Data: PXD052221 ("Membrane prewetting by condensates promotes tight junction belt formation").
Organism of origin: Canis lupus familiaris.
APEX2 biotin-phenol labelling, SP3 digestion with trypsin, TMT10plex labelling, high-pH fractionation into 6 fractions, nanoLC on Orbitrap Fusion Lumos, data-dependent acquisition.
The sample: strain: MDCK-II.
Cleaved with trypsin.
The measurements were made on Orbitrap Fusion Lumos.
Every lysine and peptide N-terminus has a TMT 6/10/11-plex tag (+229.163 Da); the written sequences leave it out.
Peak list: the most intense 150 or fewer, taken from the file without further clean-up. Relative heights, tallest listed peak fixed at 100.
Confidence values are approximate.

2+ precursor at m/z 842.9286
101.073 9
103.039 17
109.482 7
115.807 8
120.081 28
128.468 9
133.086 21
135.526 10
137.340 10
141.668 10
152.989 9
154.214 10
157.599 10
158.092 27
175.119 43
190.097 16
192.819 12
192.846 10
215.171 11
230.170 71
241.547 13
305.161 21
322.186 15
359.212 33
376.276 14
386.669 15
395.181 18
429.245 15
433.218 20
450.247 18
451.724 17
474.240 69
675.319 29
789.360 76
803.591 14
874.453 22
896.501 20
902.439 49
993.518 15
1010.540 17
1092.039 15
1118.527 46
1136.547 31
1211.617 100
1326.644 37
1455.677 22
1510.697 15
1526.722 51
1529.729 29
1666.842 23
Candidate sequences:
  EDSNNLFSVQFR - 99%
Theoretical neutral mass: 1683.8419 Da
Explained intensity: 64%
Bonds covered: 9 of 11
Protein: Presequence protease, mitochondrial (PITRM1, A0A8C0PR27)
Residues: 80-91
Organism: Canis lupus
Precursor neutral mass: 1683.843 Da
Order taken from the database: S3-N4, F7-S8
Annotation: y10+ at 1211.62; b5+ at 789.36; whole tag at 230.17; b2+ at 474.24; b6+ at 902.44; b8-H2O+ at 1118.53; y1+ at 175.12; y11+ at 1326.64; b1+ at 359.21; b8+ at 1136.55; b4+ at 675.32; imm(F) at 120.08; y1-NH3+ at 158.09; a6+ at 874.45; y2-NH3+ at 305.16; y3-NH3+ at 433.22; y7+ at 896.50; y3+ at 450.25; y8+ at 1010.54; y8-NH3+ at 993.52; y2+ at 322.19